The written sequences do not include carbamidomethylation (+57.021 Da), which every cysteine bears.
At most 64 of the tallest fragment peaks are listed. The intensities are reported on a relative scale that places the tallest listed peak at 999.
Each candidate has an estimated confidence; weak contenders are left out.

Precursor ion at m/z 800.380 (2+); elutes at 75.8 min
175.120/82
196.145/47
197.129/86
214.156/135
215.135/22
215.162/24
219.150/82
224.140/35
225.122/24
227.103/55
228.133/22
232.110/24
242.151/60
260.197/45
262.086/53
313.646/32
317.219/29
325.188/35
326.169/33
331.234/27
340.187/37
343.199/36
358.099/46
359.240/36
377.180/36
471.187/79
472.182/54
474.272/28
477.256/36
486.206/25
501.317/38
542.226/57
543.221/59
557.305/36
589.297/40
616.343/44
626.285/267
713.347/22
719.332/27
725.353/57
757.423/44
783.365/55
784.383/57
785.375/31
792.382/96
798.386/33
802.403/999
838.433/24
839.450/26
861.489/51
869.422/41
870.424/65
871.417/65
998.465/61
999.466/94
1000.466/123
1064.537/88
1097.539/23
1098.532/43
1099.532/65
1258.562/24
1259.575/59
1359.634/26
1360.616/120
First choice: QLTCVEASSFCGLK (prob. 99%)
Elemental formula: C67H110N18O23S2
Observed mass: 1598.745 Da
Residues the ladder does not order: Q1-L2, S8-F10, L13-K14
Assigned peaks: 214.156 (a2) | 224.140 (b2-H2O) | 225.122 (b2-NH3) | 242.151 (b2) | 260.197 (y2) | 317.219 (y3) | 325.188 (b3-H2O) | 326.169 (b3-NH3) | 343.199 (b3) | 477.256 (y4) | 486.206 (b4-NH3) | 798.386 (y7) | 869.422 (y8) | 998.465 (y9) | 1097.539 (y10)
Probably mixed in: VFDDQNLTCEDPEIVPHCGR (3+, m/z 801.02): 175.120 (y1) | 626.285 (y5) | 725.353 (y6) | 838.433 (y7) | 1064.537 (y9)

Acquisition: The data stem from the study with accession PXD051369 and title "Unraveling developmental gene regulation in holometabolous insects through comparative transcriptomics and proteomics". Taxonomy: Bombyx mori. Sample details: material: whole animal; time: pupa, day 3 post-pupation; stage: pupa. The proteins had been digested by trypsin. Spectra were recorded on Orbitrap Exploris 480 using HCD fragmentation.